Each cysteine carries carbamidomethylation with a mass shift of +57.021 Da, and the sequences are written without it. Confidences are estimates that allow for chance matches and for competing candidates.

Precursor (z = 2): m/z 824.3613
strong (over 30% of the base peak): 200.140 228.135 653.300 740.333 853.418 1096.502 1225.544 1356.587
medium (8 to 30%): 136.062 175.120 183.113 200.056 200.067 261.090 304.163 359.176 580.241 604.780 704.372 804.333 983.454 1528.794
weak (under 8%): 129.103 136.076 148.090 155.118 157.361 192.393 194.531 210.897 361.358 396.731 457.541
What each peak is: y1+ +R 175.12; y2+ +E 304.16; y4+ +M(+15.99)E 580.24; y6+ +SH 804.33; b2+ +NL 228.14; b3+ +M 359.18; y5-CH4SO+ 653.30; y6-CH4SO+ 740.33; y7-CH4SO+ 853.42; y9-CH4SO+ 1096.50; y10-CH4SO+ 1225.54; y11-CH4SO+ 1356.59; a2+ 200.14
Candidate: NLMENELSHM(+15.99)EER (99%)
Modified residues: oxidation on M10
Chemical formula: C65H106N20O26S2
Error: +3.1 ppm
Matched intensity: 74%
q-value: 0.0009
Protein: Motility protein A (motA, Q56331)
Observed mass: 1646.708 Da
Order not fixed by the main ion series: N1-L2, E4-L7, S8-H9, M10-E11

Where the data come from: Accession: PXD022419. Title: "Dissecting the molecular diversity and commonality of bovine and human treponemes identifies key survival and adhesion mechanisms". Sample conditions: organism: Treponema phagedenis; material: cell pellet. The digest was prepared with trypsin. Which instrument? Q Exactive.